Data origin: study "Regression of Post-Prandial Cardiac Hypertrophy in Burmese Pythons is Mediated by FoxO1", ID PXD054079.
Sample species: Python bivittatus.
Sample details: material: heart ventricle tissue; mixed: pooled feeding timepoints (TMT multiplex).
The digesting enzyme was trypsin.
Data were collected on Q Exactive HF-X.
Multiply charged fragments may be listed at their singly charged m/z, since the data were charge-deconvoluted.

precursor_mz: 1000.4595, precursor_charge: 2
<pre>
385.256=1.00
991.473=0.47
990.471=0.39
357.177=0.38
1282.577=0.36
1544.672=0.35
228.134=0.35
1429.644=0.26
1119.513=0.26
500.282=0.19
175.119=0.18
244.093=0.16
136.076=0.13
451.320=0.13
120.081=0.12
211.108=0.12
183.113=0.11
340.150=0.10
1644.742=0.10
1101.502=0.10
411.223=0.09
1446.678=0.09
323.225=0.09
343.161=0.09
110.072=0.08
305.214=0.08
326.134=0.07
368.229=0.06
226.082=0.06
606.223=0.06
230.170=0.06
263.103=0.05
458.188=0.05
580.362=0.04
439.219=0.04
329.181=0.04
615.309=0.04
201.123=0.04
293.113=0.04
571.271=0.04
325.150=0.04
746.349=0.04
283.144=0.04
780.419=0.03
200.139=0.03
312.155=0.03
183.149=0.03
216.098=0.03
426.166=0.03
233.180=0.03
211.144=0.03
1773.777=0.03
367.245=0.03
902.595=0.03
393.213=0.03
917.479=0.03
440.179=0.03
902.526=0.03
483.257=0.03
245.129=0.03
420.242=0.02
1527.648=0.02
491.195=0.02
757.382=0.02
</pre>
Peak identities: 120.081 is F immonium, 136.076 is Y immonium, 175.119 is y1, 183.149 is internal PI-CO, 200.139 is a2, 211.108 is b2-NH3, 211.144 is internal PI, 216.098 is internal NE-CO, 226.082 is internal NE-H2O, 228.134 is b2, 244.093 is internal NE, 245.129 is internal PF, 263.103 is internal DF, 293.113 is internal YE, 325.150 is internal NEV-H2O, 329.181 is a3, 340.150 is b3-NH3, 343.161 is internal NEV, 357.177 is b3, 367.245 is y3-H2O, 368.229 is y3-NH3, 385.256 is y3, 426.166 is internal DFY, 439.219 is b4-NH3, 440.179 is internal FYE, 458.188 is internal NEVD, 483.257 is y4-NH3, 491.195 is internal PFMD, 500.282 is y4, 571.271 is b5, 606.223 is internal PFMDD, 615.309 is y5, 746.349 is y6, 990.471 is y8, 991.473 is y8 iso1, 1101.502 is y9-H2O, 1119.513 is y9, 1282.577 is y10, 1429.644 is y11, 1527.648 is y12-NH3, 1544.672 is y12
Peptide call: LNEVDFYEPFMDDPIR - 0.99
Elemental formula: C91H130N20O29S
Explained intensity: 82%
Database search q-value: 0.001
Protein match: Calsequestrin (CASQ2, A0A9F2WK48)
Location: 211-226
Order taken from the database: L1-N2, P9-F10, P14-I15